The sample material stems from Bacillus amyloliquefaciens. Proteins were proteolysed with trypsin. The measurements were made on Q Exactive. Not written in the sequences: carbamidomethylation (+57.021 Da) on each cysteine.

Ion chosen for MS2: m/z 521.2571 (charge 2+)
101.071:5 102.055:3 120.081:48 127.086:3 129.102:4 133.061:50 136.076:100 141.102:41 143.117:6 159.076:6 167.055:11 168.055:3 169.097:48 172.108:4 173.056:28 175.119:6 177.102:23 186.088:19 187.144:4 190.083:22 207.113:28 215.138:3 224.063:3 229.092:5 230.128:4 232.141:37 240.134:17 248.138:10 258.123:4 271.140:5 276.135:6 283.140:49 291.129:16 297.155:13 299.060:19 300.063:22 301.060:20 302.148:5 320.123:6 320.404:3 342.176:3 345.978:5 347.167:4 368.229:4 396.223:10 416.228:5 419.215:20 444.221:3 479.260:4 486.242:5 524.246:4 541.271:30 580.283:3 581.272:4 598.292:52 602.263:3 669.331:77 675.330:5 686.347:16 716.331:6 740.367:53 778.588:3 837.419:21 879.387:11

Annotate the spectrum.
mz,ion
669.33,y7
740.37,y8
598.29,b7
120.08,imm(F)
232.14,y2
541.27,y5
177.10,a2
837.42,y9
419.22,y9^2
240.13,int(PAA)
297.16,int(PAAG)
175.12,y1
271.14,y5^2
416.23,a5
302.15,b3
347.17,y3
524.25,y5-NH3
581.27,y6-NH3
444.22,b5
580.28,b7-H2O

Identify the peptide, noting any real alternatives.
GFPAAGPPDGR
Chance of being right: 99%
Other contenders: none

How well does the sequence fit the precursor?
With a calculated m/z of 521.2592, the error comes to -4.1 ppm.